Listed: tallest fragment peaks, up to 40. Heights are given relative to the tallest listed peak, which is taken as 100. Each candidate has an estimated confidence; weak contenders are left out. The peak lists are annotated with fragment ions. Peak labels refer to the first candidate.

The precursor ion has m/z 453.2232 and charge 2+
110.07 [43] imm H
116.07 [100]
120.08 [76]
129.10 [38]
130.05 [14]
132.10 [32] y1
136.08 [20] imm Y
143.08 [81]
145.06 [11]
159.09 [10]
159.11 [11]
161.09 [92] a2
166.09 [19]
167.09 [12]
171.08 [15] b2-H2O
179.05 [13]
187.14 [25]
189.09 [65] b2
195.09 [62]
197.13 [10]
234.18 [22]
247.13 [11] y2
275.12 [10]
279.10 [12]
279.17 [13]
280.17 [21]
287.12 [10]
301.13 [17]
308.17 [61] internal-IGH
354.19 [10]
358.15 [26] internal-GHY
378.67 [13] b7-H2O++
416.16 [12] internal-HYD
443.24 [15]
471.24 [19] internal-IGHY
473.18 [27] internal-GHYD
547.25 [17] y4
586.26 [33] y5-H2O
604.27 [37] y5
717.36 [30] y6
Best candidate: STIGHYDI, 99%
Modified residues: none
Elemental formula: C40H60N10O14
Monoisotopic mass: 904.4290 Da
Bonds covered: 5 of 7
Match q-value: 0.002
Species: Mus musculus
Observed mass: 904.432 Da
Order not fixed by the main ion series: S1-T2, H5-Y6

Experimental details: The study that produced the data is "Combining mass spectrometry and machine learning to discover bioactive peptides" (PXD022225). The sample comes from Mus musculus. Take into account that no protease digestion was applied to these peptides. MS/MS fragmentation: HCD.